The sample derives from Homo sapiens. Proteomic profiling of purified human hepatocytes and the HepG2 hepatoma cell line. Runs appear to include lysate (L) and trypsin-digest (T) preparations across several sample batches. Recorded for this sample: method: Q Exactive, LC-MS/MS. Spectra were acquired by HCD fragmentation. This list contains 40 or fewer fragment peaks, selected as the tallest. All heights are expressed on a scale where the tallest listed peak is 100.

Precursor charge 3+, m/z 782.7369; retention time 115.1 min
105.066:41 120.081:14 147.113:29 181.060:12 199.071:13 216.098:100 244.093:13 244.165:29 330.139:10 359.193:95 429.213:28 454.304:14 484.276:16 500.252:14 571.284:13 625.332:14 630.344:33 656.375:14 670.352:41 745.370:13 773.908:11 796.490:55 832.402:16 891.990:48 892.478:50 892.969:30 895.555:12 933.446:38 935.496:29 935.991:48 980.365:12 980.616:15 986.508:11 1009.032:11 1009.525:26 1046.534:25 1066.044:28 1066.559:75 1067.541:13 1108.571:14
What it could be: {"SQNFSPVVRDAVITSN(+0.98)GTLPDK": "very high"}
Modifications: deamidation on N16
Chemical formula: C101H164N28O36
Precursor error: +1.1 ppm
Explained intensity: 51%
Bonds covered: 11 of 21
Source protein: Alpha-aminoadipic semialdehyde synthase, mitochondrial (AASS, Q9UDR5)
Protein positions: 437-458
Species: Homo sapiens
Observed mass: 2345.189 Da
Stretches of unproven order: S1-Q2, P6-V12, G17-L19, P20-D21
Fragment assignments: 147.113 [y1], 359.193 [y3], 630.344 [y6], 745.370 [y7], 832.402 [y8], 933.446 [y9], 1046.534 [y10], 891.990 [y17++], 935.496 [y18++], 1009.032 [y19++], 1066.044 [y20++], 216.098 [b2], 330.139 [b3], 199.071 [b2-NH3], 120.081 [immonium F], 935.991 [y18++ M+1], 1009.525 [y19++ M+1]